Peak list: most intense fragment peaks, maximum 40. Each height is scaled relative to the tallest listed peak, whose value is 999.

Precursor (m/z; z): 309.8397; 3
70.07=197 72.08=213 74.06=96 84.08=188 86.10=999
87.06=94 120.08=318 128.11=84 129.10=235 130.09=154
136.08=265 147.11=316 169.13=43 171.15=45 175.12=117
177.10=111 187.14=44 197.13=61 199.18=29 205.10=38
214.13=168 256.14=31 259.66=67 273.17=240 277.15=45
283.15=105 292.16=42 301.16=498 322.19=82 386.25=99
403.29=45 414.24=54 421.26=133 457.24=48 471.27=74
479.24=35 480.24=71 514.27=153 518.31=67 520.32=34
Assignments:
imm L/I 86.10
b3 301.16
imm F 120.08
y1 147.11
imm Y 136.08
a3 273.17
y1-H2O 129.10
imm K-NH3 84.08
b2 214.13
y1-NH3 130.09
y4 514.27
internal-GF-CO 177.10
b3-H2O 283.15
a4 386.25
y1++ 74.06
b5 471.27
b4 414.24
y3 457.24
y2-H2O 292.16
internal-GF 205.10
Rank 1: RGSLGFYK (0.99)
Modified residues: none | Molecular formula: C43H66N12O11 | Intensity explained: 73% | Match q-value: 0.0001 | Source protein: Spectrin beta chain (Sptbn2, Q68FG2) | Position in protein: 2252-2259 | Protein's organism: Mus musculus | Order not shown by the fragments: R1-G2, F6-Y7

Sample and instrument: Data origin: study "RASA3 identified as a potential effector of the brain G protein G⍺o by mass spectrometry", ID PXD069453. Material from Mus musculus was analysed. Conditions of this sample: material: whole brain lysate immunoprecipitate; treatment: control IgG IP; extract: gel plug in-gel tryptic digest. Proteins were cut into peptides with trypsin. Spectra from Q Exactive Plus.